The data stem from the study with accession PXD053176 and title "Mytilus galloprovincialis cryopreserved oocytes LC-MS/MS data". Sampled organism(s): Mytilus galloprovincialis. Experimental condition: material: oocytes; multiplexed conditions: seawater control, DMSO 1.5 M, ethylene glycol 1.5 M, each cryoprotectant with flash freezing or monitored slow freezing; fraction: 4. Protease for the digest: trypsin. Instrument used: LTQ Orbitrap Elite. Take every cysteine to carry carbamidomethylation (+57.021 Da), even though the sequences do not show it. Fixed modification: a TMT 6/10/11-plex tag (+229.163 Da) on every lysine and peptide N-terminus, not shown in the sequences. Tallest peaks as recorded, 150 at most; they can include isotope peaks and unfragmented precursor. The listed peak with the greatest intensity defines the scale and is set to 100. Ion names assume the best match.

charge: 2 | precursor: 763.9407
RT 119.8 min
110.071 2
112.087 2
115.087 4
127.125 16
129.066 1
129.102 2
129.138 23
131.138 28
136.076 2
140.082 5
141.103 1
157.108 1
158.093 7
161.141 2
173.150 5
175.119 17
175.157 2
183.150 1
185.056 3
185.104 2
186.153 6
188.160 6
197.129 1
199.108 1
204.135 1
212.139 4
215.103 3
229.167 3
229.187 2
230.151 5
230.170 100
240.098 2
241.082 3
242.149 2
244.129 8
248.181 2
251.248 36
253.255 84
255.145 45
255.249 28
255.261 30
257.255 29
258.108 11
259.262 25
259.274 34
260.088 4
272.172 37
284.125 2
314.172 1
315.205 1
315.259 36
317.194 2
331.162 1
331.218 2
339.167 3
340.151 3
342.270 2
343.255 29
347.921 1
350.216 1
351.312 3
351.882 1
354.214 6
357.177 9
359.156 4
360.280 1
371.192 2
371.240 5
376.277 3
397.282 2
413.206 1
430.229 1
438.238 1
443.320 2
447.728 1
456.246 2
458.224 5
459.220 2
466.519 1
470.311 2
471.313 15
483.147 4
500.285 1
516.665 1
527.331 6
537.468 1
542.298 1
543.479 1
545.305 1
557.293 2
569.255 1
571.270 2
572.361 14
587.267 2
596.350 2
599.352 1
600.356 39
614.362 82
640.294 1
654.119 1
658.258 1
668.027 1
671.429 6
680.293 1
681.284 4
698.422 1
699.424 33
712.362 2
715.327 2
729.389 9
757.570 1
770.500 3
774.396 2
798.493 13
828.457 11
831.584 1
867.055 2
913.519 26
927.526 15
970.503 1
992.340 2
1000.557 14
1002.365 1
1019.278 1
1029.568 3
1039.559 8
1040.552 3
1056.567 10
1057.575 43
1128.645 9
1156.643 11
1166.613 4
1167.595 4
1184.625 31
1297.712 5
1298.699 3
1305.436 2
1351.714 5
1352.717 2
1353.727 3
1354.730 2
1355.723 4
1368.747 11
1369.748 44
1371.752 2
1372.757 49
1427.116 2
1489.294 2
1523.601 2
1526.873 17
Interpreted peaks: 175.119 (y1 +R) | 272.172 (y2 +P) | 371.240 (y3 +V) | 470.311 (y4 +V) | 527.331 (y5 +G) | 614.362 (y6 +S) | 729.389 (y7 +D) | 828.457 (y8 +V) | 927.526 (y9 +V) | 1056.567 (y10 +E) | 1184.625 (y11 +Q) | 343.255 (b1 +I) | 471.313 (b2 +Q) | 600.356 (b3 +E) | 699.424 (b4 +V) | 798.493 (b5 +V) | 913.519 (b6 +D) | 1000.557 (b7 +S) | 1057.575 (b8 +G) | 1156.643 (b9 +V) | 157.108 (y1-18) | 158.093 (y1-17) | 255.145 (y2-17) | 354.214 (y3-17) | 596.350 (y6-18) | 712.362 (y7-17) | 1166.613 (y11-18) | 1167.595 (y11-17) | 1039.559 (b8-18) | 315.259 (a1) | 443.320 (a2) | 572.361 (a3) | 671.429 (a4) | 770.500 (a5) | 1128.645 (a9) | 1526.873 (parent) | 197.129 (int. VP) | 215.103 (int. VD) | 240.098 (int. QE-18) | 244.129 (int. SGV) | 258.108 (int. QE) | 260.088 (int. DSG) | 314.172 (int. VVD) | 339.167 (int. QEV-18) | 357.177 (int. QEV) | 359.156 (int. VDSG) | 456.246 (int. QEVV) | 112.087 (Imm-R-17) | 230.170 (cleaved tag) | 127.125 (reporter ion) | 129.138 (reporter ion) | 131.138 (reporter ion)
Suggested sequence: IQEVVDSGVVPR
Assignment confidence: firm
Modified residues: only the fixed ones | Theoretical neutral mass: 1525.8667 Da | Explained intensity: 60% | Bonds covered: 11 of 11 | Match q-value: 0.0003 | Taxon: Mytilus galloprovincialis